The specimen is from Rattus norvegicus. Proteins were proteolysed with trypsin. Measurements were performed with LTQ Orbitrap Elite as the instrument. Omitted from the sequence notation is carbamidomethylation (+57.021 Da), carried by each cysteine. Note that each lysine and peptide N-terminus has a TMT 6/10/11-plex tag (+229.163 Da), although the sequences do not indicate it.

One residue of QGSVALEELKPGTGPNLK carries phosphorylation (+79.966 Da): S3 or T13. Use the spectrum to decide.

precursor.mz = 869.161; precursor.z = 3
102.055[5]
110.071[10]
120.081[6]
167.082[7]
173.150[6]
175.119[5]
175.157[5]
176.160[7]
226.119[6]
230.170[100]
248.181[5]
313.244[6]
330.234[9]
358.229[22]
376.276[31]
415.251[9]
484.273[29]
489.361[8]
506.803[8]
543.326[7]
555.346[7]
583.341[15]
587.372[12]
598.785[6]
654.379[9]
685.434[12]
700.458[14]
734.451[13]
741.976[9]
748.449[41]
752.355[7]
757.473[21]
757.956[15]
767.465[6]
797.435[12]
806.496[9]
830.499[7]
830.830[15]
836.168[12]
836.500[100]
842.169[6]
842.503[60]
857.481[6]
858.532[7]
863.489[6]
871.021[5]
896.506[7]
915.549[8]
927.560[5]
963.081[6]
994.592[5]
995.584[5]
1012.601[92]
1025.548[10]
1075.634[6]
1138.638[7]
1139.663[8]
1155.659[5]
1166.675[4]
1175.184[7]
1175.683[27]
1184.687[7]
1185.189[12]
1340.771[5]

Placement on S3 fits y9^2 at 685.434, b10^2 at 797.435 and y8 at 1012.601; placement on T13 does not. The site is S3, that is, QGS[Phospho]VALEELKPGTGPNLK.

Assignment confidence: near certain
Interpreted peaks:
376.276  y1
489.361  y2
700.458  y4
757.473  y5
858.532  y6
915.549  y7
1012.601  y8
506.803  y8^2
685.434  y9^2
741.976  y10^2
806.496  y11^2
871.021  y12^2
927.560  y13^2
963.081  y14^2
358.229  b1
415.251  b2
752.355  b5
797.435  b10^2
994.592  y8-H2O
995.584  y8-NH3
1075.634  y17-H3PO4^2
484.273  b3-H3PO4
583.341  b4-H3PO4
654.379  b5-H3PO4
767.465  b6-H3PO4
896.506  b7-H3PO4
1025.548  b8-H3PO4
1138.638  b9-H3PO4
748.449  b10-H3PO4^2
330.234  a1
836.500  precursor-H3PO4^3
863.489  precursor-NH3^3
102.055  immonium E
230.170  intact tag